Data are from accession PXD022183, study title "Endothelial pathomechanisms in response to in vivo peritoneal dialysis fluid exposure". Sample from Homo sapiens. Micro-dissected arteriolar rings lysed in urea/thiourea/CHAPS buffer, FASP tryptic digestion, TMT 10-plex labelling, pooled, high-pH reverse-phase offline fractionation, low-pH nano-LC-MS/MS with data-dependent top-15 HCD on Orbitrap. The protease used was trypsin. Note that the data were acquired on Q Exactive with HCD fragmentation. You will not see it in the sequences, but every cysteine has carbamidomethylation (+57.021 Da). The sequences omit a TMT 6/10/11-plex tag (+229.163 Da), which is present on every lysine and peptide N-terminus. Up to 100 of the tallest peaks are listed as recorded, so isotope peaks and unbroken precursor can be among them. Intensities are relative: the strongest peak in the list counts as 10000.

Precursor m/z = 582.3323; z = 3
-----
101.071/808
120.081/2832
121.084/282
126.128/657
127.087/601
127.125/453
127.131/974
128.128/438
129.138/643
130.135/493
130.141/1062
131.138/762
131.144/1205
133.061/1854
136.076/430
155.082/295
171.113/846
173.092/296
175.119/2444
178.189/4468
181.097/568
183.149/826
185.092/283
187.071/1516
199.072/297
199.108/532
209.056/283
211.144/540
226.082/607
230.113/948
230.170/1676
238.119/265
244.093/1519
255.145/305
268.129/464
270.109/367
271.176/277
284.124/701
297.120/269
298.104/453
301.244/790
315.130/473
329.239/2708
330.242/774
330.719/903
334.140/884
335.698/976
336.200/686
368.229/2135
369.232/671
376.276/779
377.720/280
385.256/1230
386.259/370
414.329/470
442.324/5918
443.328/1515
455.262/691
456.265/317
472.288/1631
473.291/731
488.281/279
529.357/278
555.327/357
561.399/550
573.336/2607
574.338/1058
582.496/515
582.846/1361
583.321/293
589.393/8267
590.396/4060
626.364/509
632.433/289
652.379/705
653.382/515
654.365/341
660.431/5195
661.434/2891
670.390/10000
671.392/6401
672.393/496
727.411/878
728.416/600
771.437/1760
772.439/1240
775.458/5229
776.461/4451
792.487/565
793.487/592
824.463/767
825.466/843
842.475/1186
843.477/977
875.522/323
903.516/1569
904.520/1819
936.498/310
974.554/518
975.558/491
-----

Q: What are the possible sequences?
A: VLFADQATPTSPIR
How sure: 0.99
Next best: none

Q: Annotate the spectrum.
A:
  101.071 immonium Q
  120.081 immonium F
  121.084 immonium F isotope
  126.128 reporter
  127.125 reporter
  127.131 reporter
  128.128 reporter
  129.138 reporter
  130.135 reporter
  130.141 reporter
  131.138 reporter
  131.144 reporter
  155.082 int. AT-H2O
  171.113 int. TP-CO
  173.092 int. AT
  175.119 y1
  181.097 int. TP-H2O
  183.149 int. PI-CO
  185.092 int. SP
  187.071 int. AD
  199.108 int. TP
  211.144 int. PI
  230.170 whole tag
  244.093 int. DQ
  271.176 y2-NH3
  301.244 a1
  315.130 int. ADQ
  329.239 b1
  330.242 b1 isotope
  334.140 int. FAD
  335.698 y6(2+)
  336.200 y6(2+) isotope
  368.229 y3-NH3
  369.232 y3-NH3 isotope
  385.256 y3
  386.259 y3 isotope
  414.329 a2
  442.324 b2
  443.328 b2 isotope
  455.262 y4-NH3
  456.265 y4-NH3 isotope
  472.288 y4
  473.291 y4 isotope
  555.327 y5-H2O
  561.399 a3
  573.336 y5
  574.338 y5 isotope
  589.393 b3
  590.396 b3 isotope
  632.433 a4
  652.379 y6-H2O
  653.382 y6-H2O isotope
  660.431 b4
  661.434 b4 isotope
  670.390 y6
  671.392 y6 isotope
  672.393 y6 2nd isotope
  771.437 y7
  772.439 y7 isotope
  775.458 b5
  776.461 b5 isotope
  824.463 y8-H2O
  842.475 y8
  843.477 y8 isotope
  875.522 a6
  903.516 b6
  974.554 b7
  975.558 b7 isotope

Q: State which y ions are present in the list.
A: y1, y3, y4, y5, y6, y7 and y8.

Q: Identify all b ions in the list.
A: b1, b2, b3, b4, b5, b6 and b7.

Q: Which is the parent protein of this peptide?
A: Filamin-A (FLNA, P21333), residues 850 to 863.

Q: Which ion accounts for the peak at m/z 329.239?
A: m/z 329.239 is b1: the first residue (V), charge 1+.